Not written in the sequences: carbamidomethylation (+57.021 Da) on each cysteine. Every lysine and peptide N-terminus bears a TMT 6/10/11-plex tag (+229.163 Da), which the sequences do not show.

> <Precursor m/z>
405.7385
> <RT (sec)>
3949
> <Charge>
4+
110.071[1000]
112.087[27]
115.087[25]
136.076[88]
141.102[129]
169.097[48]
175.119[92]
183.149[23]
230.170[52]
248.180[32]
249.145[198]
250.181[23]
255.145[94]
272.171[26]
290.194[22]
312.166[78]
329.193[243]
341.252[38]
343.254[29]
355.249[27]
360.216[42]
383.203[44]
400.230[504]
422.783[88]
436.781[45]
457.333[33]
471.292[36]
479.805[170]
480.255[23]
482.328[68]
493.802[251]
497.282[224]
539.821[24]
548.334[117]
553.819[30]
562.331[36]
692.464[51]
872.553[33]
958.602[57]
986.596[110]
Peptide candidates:
  LRPLYNHPAGPR (prob. 99%)
PTMs: only the fixed ones
Backbone bonds with an ion: 10 of 11
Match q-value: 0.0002
Protein: Mitochondrial pyruvate carrier 2 (Mpc2, Q9D023)
Protein positions: 28-39
Taxon: Mus musculus
Precursor neutral mass: 1618.925 Da
Stretches of unproven order: P3-L4
Peak annotations:
110.071	H immonium
112.087	R-NH3 immonium
136.076	Y immonium
141.102	internal PA-CO
169.097	internal PA
175.119	y1
230.170	cleaved tag
249.145	y5++
250.181	b2++
255.145	y2-NH3
272.171	y2
290.194	b3-NH3++
312.166	y3-NH3
329.193	y3
343.254	b1
355.249	b4++
383.203	y4-NH3
400.230	y4
436.781	b5++
480.255	y5-NH3
482.328	b2-NH3
493.802	b6++
497.282	y5
553.819	b7-NH3++
562.331	b7++
692.464	b4-NH3
872.553	b5
958.602	a6
986.596	b6

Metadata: The material is from Mus musculus. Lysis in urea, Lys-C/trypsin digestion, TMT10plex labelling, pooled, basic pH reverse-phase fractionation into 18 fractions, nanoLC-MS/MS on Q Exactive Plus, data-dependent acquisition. Conditions of this sample: material: primary lung fibroblasts; tmt channels: control, hypoosmotic, hyperosmotic, low temperature, high temperature (duplicates) mixed in one run. Proteins were cut into peptides with trypsin. The method of fragmentation was HCD.